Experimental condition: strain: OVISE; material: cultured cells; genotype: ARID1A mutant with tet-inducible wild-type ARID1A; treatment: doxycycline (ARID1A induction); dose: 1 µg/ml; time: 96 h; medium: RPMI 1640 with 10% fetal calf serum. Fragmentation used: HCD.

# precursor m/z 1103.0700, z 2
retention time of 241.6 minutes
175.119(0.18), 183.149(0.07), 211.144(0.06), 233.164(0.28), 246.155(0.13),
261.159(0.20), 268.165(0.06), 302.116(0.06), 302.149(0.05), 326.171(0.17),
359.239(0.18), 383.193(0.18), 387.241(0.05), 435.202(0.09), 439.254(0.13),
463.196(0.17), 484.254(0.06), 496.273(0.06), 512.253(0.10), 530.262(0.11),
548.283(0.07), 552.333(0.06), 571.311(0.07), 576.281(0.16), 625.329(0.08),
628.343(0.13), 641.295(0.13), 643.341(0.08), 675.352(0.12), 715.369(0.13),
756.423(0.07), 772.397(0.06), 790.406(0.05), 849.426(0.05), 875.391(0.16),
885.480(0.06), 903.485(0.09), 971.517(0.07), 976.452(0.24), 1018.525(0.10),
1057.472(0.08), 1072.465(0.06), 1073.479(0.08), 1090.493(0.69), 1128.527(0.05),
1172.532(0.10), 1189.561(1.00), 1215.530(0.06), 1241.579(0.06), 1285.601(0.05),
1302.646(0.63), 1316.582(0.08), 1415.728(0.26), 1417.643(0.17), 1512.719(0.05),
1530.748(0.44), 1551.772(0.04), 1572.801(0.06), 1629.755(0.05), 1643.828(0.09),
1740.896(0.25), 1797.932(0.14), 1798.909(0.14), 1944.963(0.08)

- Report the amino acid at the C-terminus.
  Arginine, symbol R.

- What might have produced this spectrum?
  FLFGPLDLIVNTC[Carbamidomethyl]SGPDIAR
Probability correct: 99%

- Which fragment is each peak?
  {"175.119": "y1", "183.149": "int(PL-CO)", "211.144": "int(PL)", "233.164": "a2", "246.155": "y2", "261.159": "b2", "268.165": "int(GPL)", "302.149": "int(FGP)", "326.171": "int(PLD)", "359.239": "y3", "383.193": "int(GPLD)", "439.254": "int(PLDL)", "571.311": "y5", "628.343": "y6", "715.369": "y7", "772.397": "b7-H2O", "790.406": "b7", "875.391": "y8", "885.480": "b8-H2O", "903.485": "b8", "976.452": "y9", "1072.465": "y10-H2O", "1073.479": "y10-NH3", "1090.493": "y10", "1172.532": "y11-NH3", "1189.561": "y11", "1285.601": "y12-NH3", "1302.646": "y12", "1415.728": "y13", "1512.719": "y14-H2O", "1530.748": "y14", "1643.828": "y15", "1740.896": "y16", "1797.932": "y17", "1944.963": "y18"}

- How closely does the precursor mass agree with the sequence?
  The expected m/z is 1103.0723, making the error -2.1 ppm.

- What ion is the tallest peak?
  The peak at m/z 1189.561 is y11: the last 11 residues (VNTCSGPDIAR), charge 1+.